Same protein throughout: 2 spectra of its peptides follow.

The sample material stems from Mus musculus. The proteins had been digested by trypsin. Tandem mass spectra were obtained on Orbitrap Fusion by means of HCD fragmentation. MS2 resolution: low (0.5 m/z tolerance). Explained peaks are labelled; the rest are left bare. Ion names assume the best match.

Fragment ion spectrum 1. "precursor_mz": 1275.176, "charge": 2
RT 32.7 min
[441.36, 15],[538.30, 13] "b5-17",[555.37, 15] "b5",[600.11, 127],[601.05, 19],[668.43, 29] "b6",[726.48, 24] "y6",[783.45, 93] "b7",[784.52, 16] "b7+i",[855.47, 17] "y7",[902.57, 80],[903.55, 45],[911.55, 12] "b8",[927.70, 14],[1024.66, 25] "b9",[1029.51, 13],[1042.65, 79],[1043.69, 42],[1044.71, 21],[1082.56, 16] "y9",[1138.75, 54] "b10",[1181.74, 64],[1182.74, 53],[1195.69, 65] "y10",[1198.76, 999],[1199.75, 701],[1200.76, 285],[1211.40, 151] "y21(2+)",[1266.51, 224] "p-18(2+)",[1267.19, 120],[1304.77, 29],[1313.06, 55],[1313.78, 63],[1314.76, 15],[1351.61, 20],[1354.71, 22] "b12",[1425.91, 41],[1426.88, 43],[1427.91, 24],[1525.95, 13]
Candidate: KANLQIDQINTDLNLERSHAQK, probability 0.99

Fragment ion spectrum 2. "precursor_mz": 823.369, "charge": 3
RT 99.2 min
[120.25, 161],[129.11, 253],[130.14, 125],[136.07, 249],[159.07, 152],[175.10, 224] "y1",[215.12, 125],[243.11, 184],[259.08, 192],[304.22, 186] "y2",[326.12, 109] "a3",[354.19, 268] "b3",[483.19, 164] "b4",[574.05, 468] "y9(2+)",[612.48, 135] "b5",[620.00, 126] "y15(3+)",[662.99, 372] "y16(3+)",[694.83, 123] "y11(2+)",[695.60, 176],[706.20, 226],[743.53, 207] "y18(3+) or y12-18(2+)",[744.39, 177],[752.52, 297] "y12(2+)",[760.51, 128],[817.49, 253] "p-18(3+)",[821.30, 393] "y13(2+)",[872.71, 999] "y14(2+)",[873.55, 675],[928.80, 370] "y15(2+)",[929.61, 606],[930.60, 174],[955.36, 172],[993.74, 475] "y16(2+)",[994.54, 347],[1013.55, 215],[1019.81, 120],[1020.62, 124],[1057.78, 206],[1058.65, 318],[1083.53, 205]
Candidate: (-17.03)-QELEEICHDLEARVEEEEER, probability 0.99

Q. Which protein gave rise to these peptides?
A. Myosin-9 (Myh9, Q8VDD5).